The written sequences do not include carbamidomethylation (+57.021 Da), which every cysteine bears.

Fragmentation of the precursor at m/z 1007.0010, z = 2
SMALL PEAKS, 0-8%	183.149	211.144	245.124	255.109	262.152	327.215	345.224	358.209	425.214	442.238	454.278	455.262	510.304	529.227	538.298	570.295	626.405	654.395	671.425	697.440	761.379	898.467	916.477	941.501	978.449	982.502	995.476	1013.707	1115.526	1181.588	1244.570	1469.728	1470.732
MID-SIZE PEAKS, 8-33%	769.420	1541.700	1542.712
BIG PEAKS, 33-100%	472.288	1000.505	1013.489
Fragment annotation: {"y2": 262.15, "y4": 472.29, "y7": 761.38, "y10": 1000.51, "y11": 1115.53, "y12": 1244.57, "b3": 327.22, "b4": 442.24, "b6": 654.40, "b7": 769.42, "b8": 898.47, "b9": 1013.49, "b11": 1181.59, "b15": 1541.70, "y2-17": 245.12, "y3-17": 358.21, "y4-18": 454.28, "y4-17": 455.26, "y5-17": 570.30, "y10-18": 982.50, "b4-17": 425.21, "b5-17": 538.30, "b9-18": 995.48, "int PL-28": 183.15, "int PL": 211.14, "int PAASSD": 529.23, "b15 isotope": 1542.71}
First choice: GIRDIVDEDPAASSDPLSR (almost certain)
Modifications: none | Calculated mass: 2011.9811 Da | Share of listed intensity explained: 94% | Bonds covered: 10 of 18 | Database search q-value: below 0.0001

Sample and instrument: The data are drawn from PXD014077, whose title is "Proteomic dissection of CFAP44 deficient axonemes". Organism of origin: Leishmania mexicana MHOM/GT/2001/U1103. Experimental condition: strain: MHOM/GT/2001/U1103 Cas9 T7; material: flagellar skeletons (axonemes) of promastigotes; genotype: parental (Cas9 T7); extract: detergent- and salt-insoluble flagellar skeleton fraction. The enzyme used for digestion was trypsin. Acquisition details: instrument Q Exactive, fragmentation HCD.